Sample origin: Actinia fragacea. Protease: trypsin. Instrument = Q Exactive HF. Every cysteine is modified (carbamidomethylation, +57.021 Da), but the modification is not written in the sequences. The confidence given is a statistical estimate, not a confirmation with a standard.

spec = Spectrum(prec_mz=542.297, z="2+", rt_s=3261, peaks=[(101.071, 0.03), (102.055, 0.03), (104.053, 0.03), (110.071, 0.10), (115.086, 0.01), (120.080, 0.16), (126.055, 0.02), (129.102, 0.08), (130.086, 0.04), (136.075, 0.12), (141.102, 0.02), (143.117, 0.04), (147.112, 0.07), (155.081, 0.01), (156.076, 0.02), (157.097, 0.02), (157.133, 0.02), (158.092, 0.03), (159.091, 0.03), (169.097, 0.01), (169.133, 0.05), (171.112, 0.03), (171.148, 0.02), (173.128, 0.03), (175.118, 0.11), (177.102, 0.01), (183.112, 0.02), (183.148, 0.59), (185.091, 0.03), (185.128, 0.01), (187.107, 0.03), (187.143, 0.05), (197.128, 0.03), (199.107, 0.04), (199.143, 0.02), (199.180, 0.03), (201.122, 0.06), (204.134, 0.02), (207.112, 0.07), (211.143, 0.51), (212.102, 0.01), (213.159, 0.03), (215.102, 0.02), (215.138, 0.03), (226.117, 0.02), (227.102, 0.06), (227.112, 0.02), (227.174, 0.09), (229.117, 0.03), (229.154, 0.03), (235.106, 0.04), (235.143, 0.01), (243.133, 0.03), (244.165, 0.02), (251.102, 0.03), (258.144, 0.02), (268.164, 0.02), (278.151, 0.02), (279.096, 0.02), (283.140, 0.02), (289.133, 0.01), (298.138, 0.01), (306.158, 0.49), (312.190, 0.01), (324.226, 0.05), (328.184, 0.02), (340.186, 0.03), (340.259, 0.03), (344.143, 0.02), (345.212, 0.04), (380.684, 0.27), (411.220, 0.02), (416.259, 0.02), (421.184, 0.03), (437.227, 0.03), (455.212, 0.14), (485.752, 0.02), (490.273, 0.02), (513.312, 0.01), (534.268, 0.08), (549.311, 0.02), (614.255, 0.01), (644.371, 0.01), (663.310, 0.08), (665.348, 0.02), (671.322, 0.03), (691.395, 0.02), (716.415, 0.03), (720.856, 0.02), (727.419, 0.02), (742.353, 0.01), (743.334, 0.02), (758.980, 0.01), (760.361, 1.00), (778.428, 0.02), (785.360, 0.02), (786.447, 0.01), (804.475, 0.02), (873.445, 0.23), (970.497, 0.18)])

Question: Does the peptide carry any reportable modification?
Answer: None to report.

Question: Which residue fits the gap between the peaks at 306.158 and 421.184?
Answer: For a gap of 115.026, the match is aspartate (D), with residue mass 115.027.

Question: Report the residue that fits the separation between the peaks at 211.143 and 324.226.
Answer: The separation is 113.083, consistent with leucine or isoleucine (L/I) at residue mass 113.084.

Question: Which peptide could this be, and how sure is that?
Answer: IPLPELDMR [confident, 99%]

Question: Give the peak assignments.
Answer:
102.055  imm. E
104.053  imm. M
158.092  y1-NH3+
175.118  y1+
183.148  a2+
199.107  internal-PE-CO
201.122  internal-LD-CO
211.143  b2+
215.138  internal-EL-CO
227.102  internal-PE
229.117  internal-LD
243.133  internal-EL
289.133  y2-NH3+
306.158  y2+
324.226  b3+
340.186  internal-LPE
380.684  y6++
421.184  y3+
437.227  y7++
455.212  internal-PELD
485.752  y8++
534.268  y4+
663.310  y5+
665.348  internal-PLPELD
742.353  y6-H2O+
743.334  y6-NH3+
760.361  y6+
778.428  b7+
873.445  y7+
970.497  y8+

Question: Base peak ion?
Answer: The peak at m/z 760.361 is the ion y6+, which here means the last 6 residues (PELDMR), charge 1+.

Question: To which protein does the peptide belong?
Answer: Mitochondrial-processing peptidase subunit beta (LOC116305449, A0A6P8IZ41, Actinia tenebrosa), residues 429 to 437.

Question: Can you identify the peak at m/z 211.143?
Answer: The peak at m/z 211.143 is assigned to b2+, which represents the first 2 residues (IP), charge 1+.